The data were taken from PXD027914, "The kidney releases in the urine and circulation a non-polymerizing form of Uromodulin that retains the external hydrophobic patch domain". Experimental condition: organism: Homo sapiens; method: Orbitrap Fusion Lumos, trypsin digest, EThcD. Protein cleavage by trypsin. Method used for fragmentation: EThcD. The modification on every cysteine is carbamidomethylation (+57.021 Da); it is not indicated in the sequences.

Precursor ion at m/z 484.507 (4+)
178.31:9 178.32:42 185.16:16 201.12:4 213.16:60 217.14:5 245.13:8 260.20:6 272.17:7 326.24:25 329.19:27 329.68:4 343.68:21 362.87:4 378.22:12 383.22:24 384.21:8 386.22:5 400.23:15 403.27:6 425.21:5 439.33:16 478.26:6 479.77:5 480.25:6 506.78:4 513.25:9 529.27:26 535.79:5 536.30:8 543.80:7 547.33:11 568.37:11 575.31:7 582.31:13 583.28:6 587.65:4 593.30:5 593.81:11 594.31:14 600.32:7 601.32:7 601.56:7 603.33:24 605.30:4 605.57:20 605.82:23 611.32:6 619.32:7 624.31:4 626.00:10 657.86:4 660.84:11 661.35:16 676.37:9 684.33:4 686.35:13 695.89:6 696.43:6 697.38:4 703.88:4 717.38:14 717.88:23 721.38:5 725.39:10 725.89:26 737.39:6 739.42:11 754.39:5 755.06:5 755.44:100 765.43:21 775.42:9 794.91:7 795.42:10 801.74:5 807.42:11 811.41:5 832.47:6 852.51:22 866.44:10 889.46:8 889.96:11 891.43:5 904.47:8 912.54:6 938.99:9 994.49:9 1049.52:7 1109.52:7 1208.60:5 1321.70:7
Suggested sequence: SSRFELEQDTLGQIRR
How sure: strong
Close rivals: none
Modifications: none
Elemental formula: C81H135N27O28
Share of listed intensity explained: 14%
Precursor neutral mass: 1933.999 Da
Order taken from the database: T10-I14
Assigned peaks:
* 479.77 = y8++
* 543.80 = y9++
* 362.87 = y9+++
* 587.65 = y14+++
* 535.79 = z9++
* 600.32 = z10++
* 721.38 = z12++
* 794.91 = z13++
* 582.31 = z14+++
* 611.32 = z15+++
* 425.21 = b7++
* 624.31 = c5
* 737.39 = c6
* 866.44 = c7
* 994.49 = c8
* 1109.52 = c9
* 811.41 = c14++
* 889.46 = c15++
* 480.25 = precursor-NH3++++
* 795.42 = z13++ M+1
* 889.96 = c15++ M+1